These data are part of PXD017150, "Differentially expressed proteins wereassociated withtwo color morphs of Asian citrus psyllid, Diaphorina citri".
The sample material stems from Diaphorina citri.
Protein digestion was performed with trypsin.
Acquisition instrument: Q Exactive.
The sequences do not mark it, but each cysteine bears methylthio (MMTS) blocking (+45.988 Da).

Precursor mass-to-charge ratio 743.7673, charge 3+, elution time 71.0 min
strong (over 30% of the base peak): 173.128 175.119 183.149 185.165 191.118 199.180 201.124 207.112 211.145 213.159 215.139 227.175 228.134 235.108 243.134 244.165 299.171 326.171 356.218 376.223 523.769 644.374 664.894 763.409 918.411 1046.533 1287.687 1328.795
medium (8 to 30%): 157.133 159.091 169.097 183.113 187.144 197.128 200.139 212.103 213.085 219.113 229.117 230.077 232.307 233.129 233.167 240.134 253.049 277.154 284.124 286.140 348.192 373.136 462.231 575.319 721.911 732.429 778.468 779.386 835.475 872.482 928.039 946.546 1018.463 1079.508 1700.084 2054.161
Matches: {"VLYALNLNPTLATIEKLGGTK": "good, 90%"}
Mods: none; Calculated monoisotopic mass: 2228.2780 Da; Matched intensity: 29%; Backbone bonds with an ion: 8 of 20; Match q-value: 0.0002; From protein: Myosin light chain alkali (LOC103508000, A0A1S3CZ62); Organism: Diaphorina citri; Residues the ladder does not order: V1-L2, A4-L5, P9-A12, T13-I14, E15-K21
Explained peaks:
a(2)	185.165
b(2)	213.159
int LGG	228.134
int ALN	299.171
int LYA	348.192
b(3)	376.223
int YALN	462.231
y(13) 2+	664.894
y(14) 2+	721.911
y(7)	732.429
y(15) 2+	778.468
y(16) 2+	835.475
y(9)	946.546
y(13)	1328.795